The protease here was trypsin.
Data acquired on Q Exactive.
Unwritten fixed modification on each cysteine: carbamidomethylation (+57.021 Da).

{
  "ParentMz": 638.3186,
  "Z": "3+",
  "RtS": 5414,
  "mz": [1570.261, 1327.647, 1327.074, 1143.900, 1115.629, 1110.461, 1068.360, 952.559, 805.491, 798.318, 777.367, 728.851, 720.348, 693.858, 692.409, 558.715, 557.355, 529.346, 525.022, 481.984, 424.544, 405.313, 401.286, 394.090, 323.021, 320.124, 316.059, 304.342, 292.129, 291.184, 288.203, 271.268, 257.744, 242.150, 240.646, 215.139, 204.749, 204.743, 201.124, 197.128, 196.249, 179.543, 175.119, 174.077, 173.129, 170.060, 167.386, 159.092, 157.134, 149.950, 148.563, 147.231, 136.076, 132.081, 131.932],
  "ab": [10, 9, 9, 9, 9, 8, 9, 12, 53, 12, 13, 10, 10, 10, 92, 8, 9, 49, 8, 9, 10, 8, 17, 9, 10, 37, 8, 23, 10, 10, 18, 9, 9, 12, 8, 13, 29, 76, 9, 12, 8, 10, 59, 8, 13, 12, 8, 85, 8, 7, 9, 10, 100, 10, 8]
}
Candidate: LSNDHACYFLYQILR
Match confidence: 99%
Modifications: only the fixed ones | Calculated mass: 1911.9302 Da
Annotation:
- 136.076: imm. Y
- 173.129: a(2)
- 175.119: y(1)
- 201.124: b(2)
- 242.150: internal QI
- 288.203: y(2)
- 292.129: internal YQ
- 401.286: y(3)
- 529.346: y(4)
- 692.409: y(5)
- 798.318: b(7)
- 805.491: y(6)
- 952.559: y(7)
- 1115.629: y(8)